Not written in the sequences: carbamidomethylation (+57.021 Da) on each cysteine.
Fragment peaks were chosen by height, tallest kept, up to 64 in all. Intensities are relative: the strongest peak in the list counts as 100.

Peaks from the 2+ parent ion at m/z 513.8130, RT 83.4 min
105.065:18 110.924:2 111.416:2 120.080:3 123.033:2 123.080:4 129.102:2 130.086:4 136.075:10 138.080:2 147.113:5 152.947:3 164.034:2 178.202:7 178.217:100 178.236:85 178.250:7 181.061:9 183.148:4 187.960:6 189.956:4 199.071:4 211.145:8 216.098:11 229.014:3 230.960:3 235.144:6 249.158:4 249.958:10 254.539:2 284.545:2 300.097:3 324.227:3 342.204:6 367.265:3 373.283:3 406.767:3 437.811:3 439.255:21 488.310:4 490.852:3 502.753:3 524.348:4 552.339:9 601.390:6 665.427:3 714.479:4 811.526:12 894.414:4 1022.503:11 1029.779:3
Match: SQPLIDIIK
Probability: 90%
Close rivals: -
Formula: C47H83N11O14
Calculated mass: 1025.6121 Da
Intensity explained: 13%
Bonds covered: 6 of 8
Order not shown by the fragments: S1-Q2
Assignments: 129.102 y1-H2O | 130.086 y1-NH3 | 147.113 y1 | 199.071 b2-NH3 | 216.098 b2 | 373.283 y3 | 488.310 y4 | 601.390 y5 | 714.479 y6 | 811.526 y7

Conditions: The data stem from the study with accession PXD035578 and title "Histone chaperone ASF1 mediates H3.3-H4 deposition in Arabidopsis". The sample under study is from Arabidopsis thaliana. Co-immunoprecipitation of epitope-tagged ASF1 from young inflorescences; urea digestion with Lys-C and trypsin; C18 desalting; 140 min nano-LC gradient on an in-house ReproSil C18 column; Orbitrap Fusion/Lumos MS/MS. Sample conditions: strain: Col-0; method: IP-MS, 140 min gradient, Orbitrap. The peptides come from proteins digested with trypsin. Tandem mass spectra were obtained by HCD.